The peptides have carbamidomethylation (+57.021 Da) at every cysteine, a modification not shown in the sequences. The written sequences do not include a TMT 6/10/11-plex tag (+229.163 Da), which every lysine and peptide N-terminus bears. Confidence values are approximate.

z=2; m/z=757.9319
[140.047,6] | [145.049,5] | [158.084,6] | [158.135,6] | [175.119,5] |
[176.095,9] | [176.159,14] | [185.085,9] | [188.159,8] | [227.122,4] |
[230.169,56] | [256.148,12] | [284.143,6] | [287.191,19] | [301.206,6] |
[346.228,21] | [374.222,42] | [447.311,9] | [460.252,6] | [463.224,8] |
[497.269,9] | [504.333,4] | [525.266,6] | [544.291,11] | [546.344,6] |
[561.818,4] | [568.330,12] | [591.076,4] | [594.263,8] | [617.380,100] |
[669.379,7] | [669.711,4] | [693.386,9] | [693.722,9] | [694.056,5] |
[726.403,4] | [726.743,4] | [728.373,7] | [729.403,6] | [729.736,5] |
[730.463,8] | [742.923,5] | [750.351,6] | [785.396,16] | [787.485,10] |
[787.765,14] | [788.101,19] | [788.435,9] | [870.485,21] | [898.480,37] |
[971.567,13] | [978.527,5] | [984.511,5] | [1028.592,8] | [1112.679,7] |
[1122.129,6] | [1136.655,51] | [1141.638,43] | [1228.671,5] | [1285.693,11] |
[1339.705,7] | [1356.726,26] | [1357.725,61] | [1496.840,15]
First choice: GSP[Oxidation]GP[Oxidation]AGAP[Oxidation]GLK, likely, 65%
Ion assignments:
[140.047,6] <?> | [145.049,5] <?> | [158.084,6] <?> | [158.135,6] <?> | [175.119,5] <?> |
[176.095,9] <?> | [176.159,14] <?> | [185.085,9] <?> | [188.159,8] <?> | [227.122,4] <?> |
[230.169,56] <tag ion> | [256.148,12] <?> | [284.143,6] <?> | [287.191,19] <b1> | [301.206,6] <?> |
[346.228,21] <a2> | [374.222,42] <b2> | [447.311,9] <?> | [460.252,6] <?> | [463.224,8] <?> |
[497.269,9] <?> | [504.333,4] <?> | [525.266,6] <?> | [544.291,11] <b4> | [546.344,6] <?> |
[561.818,4] <?> | [568.330,12] <?> | [591.076,4] <?> | [594.263,8] <?> | [617.380,100] <?> |
[669.379,7] <?> | [669.711,4] <?> | [693.386,9] <?> | [693.722,9] <?> | [694.056,5] <?> |
[726.403,4] <?> | [726.743,4] <?> | [728.373,7] <b6> | [729.403,6] <?> | [729.736,5] <?> |
[730.463,8] <y5> | [742.923,5] <?> | [750.351,6] <?> | [785.396,16] <b7> | [787.485,10] <y6> |
[787.765,14] <?> | [788.101,19] <?> | [788.435,9] <?> | [870.485,21] <?> | [898.480,37] <?> |
[971.567,13] <y8> | [978.527,5] <?> | [984.511,5] <?> | [1028.592,8] <y9> | [1112.679,7] <?> |
[1122.129,6] <?> | [1136.655,51] <?> | [1141.638,43] <y10> | [1228.671,5] <y11> | [1285.693,11] <?> |
[1339.705,7] <?> | [1356.726,26] <?> | [1357.725,61] <?> | [1496.840,15] <?>

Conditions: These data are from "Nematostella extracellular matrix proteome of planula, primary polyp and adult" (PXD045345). organism=Nematostella vectensis. Sample conditions: material: decellularized mesoglea (extracellular matrix). Peptides were generated by digestion with trypsin. The data come from Q Exactive.